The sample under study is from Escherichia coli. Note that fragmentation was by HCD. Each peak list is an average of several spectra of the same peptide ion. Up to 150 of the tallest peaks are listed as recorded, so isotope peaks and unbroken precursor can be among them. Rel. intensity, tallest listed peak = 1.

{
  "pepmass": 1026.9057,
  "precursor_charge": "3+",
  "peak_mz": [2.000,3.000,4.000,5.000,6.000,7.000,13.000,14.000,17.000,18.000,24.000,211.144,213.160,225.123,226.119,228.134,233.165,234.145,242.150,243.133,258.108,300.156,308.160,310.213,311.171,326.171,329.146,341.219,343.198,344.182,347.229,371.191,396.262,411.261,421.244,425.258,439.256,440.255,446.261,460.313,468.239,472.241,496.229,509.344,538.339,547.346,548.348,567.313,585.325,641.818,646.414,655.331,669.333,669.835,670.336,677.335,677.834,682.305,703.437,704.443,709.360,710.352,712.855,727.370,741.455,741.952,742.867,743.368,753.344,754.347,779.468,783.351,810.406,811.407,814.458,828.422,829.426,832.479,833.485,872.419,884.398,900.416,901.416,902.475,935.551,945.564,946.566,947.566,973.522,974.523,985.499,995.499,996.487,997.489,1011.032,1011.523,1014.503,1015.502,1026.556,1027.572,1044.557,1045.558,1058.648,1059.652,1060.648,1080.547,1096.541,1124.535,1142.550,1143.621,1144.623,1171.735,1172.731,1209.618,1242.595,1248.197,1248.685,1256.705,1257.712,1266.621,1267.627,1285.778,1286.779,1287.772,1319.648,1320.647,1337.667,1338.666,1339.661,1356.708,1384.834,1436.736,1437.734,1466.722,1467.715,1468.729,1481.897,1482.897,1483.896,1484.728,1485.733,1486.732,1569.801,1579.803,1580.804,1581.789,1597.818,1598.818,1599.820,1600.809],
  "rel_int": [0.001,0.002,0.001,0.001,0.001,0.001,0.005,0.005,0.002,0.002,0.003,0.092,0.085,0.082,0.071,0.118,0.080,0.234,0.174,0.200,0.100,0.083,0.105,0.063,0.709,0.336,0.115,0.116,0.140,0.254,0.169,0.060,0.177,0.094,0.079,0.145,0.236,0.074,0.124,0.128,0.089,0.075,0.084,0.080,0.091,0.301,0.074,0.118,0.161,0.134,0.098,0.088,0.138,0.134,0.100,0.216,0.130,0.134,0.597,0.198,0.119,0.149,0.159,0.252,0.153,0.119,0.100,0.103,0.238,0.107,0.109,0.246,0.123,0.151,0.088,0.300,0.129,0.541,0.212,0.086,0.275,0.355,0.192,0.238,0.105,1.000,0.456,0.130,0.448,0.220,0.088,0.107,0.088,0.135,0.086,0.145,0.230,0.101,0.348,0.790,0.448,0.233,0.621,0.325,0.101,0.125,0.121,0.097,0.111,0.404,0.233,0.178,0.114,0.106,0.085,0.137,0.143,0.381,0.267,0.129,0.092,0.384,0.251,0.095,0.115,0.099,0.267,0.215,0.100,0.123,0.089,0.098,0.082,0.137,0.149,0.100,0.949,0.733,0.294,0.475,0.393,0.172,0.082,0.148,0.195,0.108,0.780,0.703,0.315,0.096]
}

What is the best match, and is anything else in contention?
ELTLQPFNHWAFIPVNLILEGVSLLSK (0.99)

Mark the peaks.
234.15 y2, 347.23 y3, 460.31 y4, 547.35 y5, 646.41 y6, 703.44 y7, 832.48 y8, 945.56 y9, 1058.65 y10, 1171.74 y11, 1285.78 y12, 1384.83 y13, 1481.90 y14, 741.46 y14++, 243.13 b2, 344.18 b3, 585.33 b5, 1080.55 b9, 1266.62 b10, 1337.67 b11, 669.33 b11++, 1484.73 b12, 742.87 b12++, 1597.82 b13, 1011.03 b17++, 225.12 b2-H2O, 326.17 b3-H2O, 439.26 b4-H2O, 567.31 b5-H2O, 1319.65 b11-H2O, 1466.72 b12-H2O, 1467.72 b12-NH3, 1579.80 b13-H2O, 1580.80 b13-NH3, 211.14 internal IP, 226.12 internal QP, 228.13 internal NL, 242.15 internal LQ, 300.16 internal LEG, 310.21 internal IPV, 311.17 internal PVN, 341.22 internal NLI, 343.20 internal TLQ, 440.26 internal TLQP, 496.23 internal PFNH, 682.31 internal PFNHW, 753.34 internal PFNHWA, 548.35 y5 iso1, 669.84 b11++ iso1, 670.34 b11++ iso2, 704.44 y7 iso1, 741.95 y14++ iso1, 743.37 b12++ iso1, 754.35 internal PFNHWA iso1, 833.49 y8 iso1, 946.57 y9 iso1, 947.57 y9 iso2, 1011.52 b17++ iso1, 1059.65 y10 iso1, 1060.65 y10 iso2, 1172.73 y11 iso1, 1267.63 b10 iso1, 1286.78 y12 iso1, 1287.77 y12 iso2, 1320.65 b11-H2O iso1, 1338.67 b11 iso1, 1339.66 b11 iso2, 1468.73 b12-NH3 iso1, 1482.90 y14 iso1, 1483.90 y14 iso2, 1485.73 b12 iso1, 1486.73 b12 iso2, 1581.79 b13-NH3 iso1, 1598.82 b13 iso1, 1599.82 b13 iso2, 1600.81 b13 iso3